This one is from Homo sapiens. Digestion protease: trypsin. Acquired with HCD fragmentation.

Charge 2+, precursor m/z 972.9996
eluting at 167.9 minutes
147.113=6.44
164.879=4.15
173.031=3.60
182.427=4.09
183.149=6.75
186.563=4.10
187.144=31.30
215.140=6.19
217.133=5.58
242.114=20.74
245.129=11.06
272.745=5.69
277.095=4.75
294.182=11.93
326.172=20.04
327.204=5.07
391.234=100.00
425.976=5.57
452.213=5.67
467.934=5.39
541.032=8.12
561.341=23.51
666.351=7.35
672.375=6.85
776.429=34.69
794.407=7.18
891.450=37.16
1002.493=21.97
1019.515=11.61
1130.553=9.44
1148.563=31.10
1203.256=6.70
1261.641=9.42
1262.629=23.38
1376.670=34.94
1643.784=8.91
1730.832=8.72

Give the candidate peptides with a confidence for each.
TLSGPLDLEQN(+0.98)SQGLPFK (0.95)

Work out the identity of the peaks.
391.23 -> y(3), 891.45 -> y(8), 1376.67 -> y(12), 776.43 -> y(7), 187.14 -> a(2), 1148.56 -> y(10), 561.34 -> y(5), 1002.49 -> y(9)-NH3, 242.11 -> int(SGP), 326.17 -> int(PLD), 294.18 -> y(2), 1019.52 -> y(9), 245.13 -> int(PF), 1130.55 -> y(10)-H2O, 1261.64 -> y(11), 666.35 -> b(7)-H2O, 672.38 -> y(6)-NH3, 147.11 -> y(1), 215.14 -> b(2), 217.13 -> int(PF-CO)

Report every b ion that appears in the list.
b2.

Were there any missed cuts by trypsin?
No missed sites.

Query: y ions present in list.
y1, y2, y3, y5, y7, y8, y9, y10, y11 and y12.

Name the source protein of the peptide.
Trafficking regulator of GLUT4 1 (TRARG1, Q8IXB3), residues 46 to 63.